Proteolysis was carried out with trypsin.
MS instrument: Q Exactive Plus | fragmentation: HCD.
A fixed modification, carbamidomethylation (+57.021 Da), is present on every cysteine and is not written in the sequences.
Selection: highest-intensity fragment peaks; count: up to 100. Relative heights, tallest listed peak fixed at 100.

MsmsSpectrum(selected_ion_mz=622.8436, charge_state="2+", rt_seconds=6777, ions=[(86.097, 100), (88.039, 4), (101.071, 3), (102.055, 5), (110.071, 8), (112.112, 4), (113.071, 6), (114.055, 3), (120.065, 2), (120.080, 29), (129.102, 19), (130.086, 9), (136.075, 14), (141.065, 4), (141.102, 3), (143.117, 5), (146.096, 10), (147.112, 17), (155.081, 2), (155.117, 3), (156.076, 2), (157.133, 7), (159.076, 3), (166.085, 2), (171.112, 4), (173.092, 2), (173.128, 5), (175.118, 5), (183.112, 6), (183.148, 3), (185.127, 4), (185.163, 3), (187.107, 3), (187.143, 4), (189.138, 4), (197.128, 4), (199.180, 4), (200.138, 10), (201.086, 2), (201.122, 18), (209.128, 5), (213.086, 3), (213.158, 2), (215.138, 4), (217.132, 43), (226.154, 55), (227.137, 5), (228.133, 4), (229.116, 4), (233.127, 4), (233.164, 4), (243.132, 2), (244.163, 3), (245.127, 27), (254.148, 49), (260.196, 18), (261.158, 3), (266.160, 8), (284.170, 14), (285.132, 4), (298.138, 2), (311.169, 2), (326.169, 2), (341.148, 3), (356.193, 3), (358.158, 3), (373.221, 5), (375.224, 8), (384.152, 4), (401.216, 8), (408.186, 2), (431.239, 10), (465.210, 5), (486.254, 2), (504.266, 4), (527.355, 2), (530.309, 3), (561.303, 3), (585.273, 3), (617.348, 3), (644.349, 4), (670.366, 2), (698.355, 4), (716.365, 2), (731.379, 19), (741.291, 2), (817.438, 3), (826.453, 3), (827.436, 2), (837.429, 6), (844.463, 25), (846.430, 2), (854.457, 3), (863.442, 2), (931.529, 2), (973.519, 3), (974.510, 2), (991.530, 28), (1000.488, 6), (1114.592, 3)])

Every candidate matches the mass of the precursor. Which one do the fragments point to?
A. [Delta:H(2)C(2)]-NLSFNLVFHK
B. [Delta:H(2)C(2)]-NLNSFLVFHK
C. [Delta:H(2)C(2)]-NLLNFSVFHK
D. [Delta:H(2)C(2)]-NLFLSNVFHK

(D)

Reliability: high, 85%
Peak identities:
imm(L/I): 86.097
imm(H): 110.071
a1: 113.071
imm(F): 120.080
y1-18: 129.102
y1-17: 130.086
b1: 141.065
y1: 147.112
internal LS-28: 173.128
internal LS-18: 183.112
internal LS: 201.122
a2: 226.154
internal LF-28: 233.164
b2: 254.148
internal LF: 261.158
y2-18: 266.160
y2: 284.170
internal FH: 285.132
a3: 373.221
b3: 401.216
y3: 431.239
y4: 530.309
y5: 644.349
y6: 731.379
y7-18: 826.453
y7-17: 827.436
y7: 844.463
y8-18: 973.519
y8-17: 974.510
y8: 991.530